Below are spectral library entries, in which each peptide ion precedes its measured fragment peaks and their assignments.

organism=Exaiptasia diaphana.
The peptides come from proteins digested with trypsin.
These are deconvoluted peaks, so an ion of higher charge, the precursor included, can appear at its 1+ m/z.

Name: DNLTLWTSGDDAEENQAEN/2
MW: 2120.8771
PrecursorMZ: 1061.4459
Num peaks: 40
126.032 16
133.061 22 y1
147.026 14
201.087 20 internal AE
226.082 11
227.066 20
230.077 44 b2
243.109 13 internal NQ
244.093 42 y2-18
262.104 13 y2
293.089 16
311.100 11
314.146 10 internal NQA
333.141 15 y3
343.161 33 b3
409.171 16
426.199 100 b4-18
443.187 17 y4-18
444.210 46 b4
522.256 16
539.283 79 b5-18
557.293 27 b5
572.229 16
575.241 13 y5
725.362 12 b6-18
726.346 32 b6-17
743.373 37 b6
844.420 24 b7
946.337 14
1017.380 13
1030.357 10
1047.383 18
1118.415 16
1216.432 10
1233.466 15
1247.467 12
1278.479 10 y12
1379.517 20 y13
1433.534 11
1565.591 37 y14
Estimated confidence: confident